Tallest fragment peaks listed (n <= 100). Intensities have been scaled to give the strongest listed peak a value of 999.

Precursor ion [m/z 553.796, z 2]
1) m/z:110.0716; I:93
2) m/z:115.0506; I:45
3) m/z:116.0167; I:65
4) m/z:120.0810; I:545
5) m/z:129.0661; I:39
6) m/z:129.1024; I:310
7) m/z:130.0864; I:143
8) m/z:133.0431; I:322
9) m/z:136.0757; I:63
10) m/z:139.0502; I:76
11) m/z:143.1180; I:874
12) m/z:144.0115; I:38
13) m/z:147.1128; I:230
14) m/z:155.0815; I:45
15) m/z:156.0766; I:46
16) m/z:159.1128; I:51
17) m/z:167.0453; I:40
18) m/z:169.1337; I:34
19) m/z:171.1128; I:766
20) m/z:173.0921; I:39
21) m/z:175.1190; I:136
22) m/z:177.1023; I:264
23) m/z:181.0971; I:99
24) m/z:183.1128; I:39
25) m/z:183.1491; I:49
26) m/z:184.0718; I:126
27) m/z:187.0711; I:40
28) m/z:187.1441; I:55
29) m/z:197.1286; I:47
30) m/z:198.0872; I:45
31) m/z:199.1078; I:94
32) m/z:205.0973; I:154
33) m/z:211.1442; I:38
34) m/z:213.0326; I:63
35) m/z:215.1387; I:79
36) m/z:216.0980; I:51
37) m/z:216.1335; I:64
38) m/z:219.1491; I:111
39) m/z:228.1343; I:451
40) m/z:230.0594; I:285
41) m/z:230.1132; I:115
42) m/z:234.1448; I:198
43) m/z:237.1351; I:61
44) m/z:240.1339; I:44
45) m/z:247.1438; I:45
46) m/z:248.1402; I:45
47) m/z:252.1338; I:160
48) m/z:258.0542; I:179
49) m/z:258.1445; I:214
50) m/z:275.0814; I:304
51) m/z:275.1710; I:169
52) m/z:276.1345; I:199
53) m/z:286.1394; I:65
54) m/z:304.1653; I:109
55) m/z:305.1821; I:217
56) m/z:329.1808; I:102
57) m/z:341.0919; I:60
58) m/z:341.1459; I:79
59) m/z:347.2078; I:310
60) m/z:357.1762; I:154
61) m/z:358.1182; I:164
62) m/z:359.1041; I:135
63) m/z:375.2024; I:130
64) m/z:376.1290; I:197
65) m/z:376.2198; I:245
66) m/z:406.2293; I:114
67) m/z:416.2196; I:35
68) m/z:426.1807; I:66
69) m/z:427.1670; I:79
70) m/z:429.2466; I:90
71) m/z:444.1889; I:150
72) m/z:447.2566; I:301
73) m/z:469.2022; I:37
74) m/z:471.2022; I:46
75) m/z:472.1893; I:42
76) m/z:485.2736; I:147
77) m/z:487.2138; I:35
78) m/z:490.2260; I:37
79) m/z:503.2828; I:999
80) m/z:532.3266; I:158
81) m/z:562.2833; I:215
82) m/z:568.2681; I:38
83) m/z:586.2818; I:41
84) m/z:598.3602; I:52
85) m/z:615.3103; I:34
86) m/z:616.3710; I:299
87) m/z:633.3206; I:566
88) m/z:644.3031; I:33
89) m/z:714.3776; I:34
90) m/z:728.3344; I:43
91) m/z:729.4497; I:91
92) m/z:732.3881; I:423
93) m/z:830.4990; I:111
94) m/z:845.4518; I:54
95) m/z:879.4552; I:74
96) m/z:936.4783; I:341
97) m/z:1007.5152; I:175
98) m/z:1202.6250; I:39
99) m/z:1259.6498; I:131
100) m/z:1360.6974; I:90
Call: VAGFVADATQK
Certainty: 99%
Mods: none
Chemical formula: C49H79N13O16
Bond coverage: 10 of 10
Fragment ions:
  120.08 immonium F
  129.10 y1-H2O
  130.09 y1-NH3
  143.12 a2
  147.11 y1
  171.11 b2
  228.13 b3
  258.14 y2-NH3
  275.17 y2
  276.13 internal AGF
  286.14 internal VAD
  304.17 internal GFV
  347.21 a4
  357.18 internal VADA
  375.20 b4
  376.22 y3
  429.25 y4-H2O
  447.26 y4
  562.28 y5
  615.31 y6-H2O
  633.32 y6
  714.38 y7-H2O
  732.39 y7
  879.46 y8
  936.48 y9
  1007.52 y10

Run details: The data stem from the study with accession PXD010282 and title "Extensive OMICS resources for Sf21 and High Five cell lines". The study's record names Spodoptera frugiperda and Trichoplusia ni. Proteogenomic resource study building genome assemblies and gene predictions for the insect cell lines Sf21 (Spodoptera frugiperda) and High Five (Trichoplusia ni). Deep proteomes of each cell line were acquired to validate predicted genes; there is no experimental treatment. Experimental condition: strain: Sf21; material: cells; extract: tryptic peptides, high pH reversed-phase prefractionated; method: MaxQuant Andromeda peak list, HCD FTMS. Digest: trypsin. These are deconvoluted peaks, so an ion of higher charge, the precursor included, can appear at its 1+ m/z.